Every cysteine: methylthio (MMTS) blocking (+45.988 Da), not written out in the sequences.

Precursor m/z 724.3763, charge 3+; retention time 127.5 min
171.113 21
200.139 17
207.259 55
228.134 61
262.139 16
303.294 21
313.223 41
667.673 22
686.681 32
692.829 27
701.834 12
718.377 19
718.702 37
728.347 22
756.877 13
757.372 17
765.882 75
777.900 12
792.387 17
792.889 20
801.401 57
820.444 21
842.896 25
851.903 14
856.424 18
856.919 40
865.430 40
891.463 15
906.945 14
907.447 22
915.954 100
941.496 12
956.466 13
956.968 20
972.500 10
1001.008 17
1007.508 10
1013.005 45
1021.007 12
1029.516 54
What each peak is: {"y14(2+)": 765.88, "y15(2+) +A": 801.40, "y16(2+) +Q": 865.43, "y17(2+) +T": 915.95, "y18(2+) +L": 972.50, "y19(2+) +G": 1001.01, "y19(3+)": 667.67, "y20(2+) +G": 1029.52, "y20(3+)": 686.68, "b2 +LG": 171.11, "b3 +G": 228.13, "y14-H2O(2+)": 756.88, "y14-NH3(2+)": 757.37, "y15-NH3(2+)": 792.89, "y16-H2O(2+)": 856.42, "y16-NH3(2+)": 856.92, "y17-H2O(2+)": 906.95, "y17-NH3(2+)": 907.45, "y20-NH3(2+)": 1021.01, "b10-H2O": 891.46, "a3": 200.14, "p-H2O(3+)": 718.38, "p-NH3(3+)": 718.70}
Sequence: LGGLTQAPGNPVLAVQINQDK and a calcium ion in place of two protons (+37.947 Da), position not fixed by the fragments, very low, 35%
Precursor neutral mass: 2170.107 Da

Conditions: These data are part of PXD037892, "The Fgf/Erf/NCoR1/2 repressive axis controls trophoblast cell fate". The sample material stems from Mus musculus. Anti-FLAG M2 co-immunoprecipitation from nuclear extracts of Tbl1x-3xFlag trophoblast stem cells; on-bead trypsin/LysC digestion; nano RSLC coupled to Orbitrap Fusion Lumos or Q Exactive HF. The protease here was trypsin. Precursor fragmentation: HCD.